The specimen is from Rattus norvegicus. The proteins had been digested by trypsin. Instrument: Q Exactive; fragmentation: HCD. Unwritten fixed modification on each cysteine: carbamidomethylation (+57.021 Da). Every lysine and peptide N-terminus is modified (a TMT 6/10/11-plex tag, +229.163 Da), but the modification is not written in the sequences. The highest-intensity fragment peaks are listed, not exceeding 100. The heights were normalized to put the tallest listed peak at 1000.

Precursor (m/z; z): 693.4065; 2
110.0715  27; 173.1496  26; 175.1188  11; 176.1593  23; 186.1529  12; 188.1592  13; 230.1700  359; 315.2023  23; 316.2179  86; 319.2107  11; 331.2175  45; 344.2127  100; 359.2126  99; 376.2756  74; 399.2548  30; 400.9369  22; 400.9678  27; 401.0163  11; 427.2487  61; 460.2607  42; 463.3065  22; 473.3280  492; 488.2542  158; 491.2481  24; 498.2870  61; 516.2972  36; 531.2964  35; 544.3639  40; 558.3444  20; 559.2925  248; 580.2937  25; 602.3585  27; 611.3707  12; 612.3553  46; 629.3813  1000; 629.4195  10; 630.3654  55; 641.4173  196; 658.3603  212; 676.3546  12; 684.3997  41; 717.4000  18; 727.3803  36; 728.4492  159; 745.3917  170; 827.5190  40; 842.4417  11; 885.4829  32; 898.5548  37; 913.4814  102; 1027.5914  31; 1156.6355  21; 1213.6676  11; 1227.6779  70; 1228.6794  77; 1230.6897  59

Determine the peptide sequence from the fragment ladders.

A neutral mass of 1384.798 Da follows from the precursor at m/z 693.4065 with charge 2+.

Stepping through the y ions from the C-terminus, beginning from water plus a proton (19.018):
y1 376.2756: +357.2578 = K(+229.16)
y2 473.3280: +97.0524 = P
y3 544.3639: +71.0359 = A
y4 641.4173: +97.0534 = P
y5 728.4492: +87.0319 = S
y6 827.5190: +99.0698 = V
y7 898.5548: +71.0358 = A
y8 1027.5914: +129.0366 = E
From the last y ion to the intact peptide (MH+): 358.21 = E with the terminal +229.16

The b series goes from the N-terminus, and its starting value is a proton (1.007):
b1 359.2126: +358.2053 = E with the terminal +229.16
b2 488.2542: +129.0416 = E
b3 559.2925: +71.0383 = A
b4 658.3603: +99.0678 = V
b5 745.3917: +87.0314 = S
b6 842.4417: +97.0500 = P
b7 913.4814: +71.0397 = A
The gap from the last b ion to the whole peptide (MH+, less water) is 454.31, which corresponds to possibly K(+229.16) + P

It matches EEAVSPAPK, which is 1384.797 Da by calculation.

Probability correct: 0.99
Identified fragments: y(2) 473.33; tag ion 230.17; b(3) 559.29; b(4) 658.36; y(4) 641.42; b(5) 745.39; y(5) 728.45; b(2) 488.25; b(7) 913.48; b(1) 359.21; y(1) 376.28; a(4) 630.37; a(1) 331.22; a(2) 460.26; p-H2O^2+ 684.40; y(3) 544.36; y(6) 827.52; y(7) 898.55; b(5)-H2O 727.38; a(3) 531.30; a(7) 885.48; y(8) 1027.59; a(5) 717.40; b(6) 842.44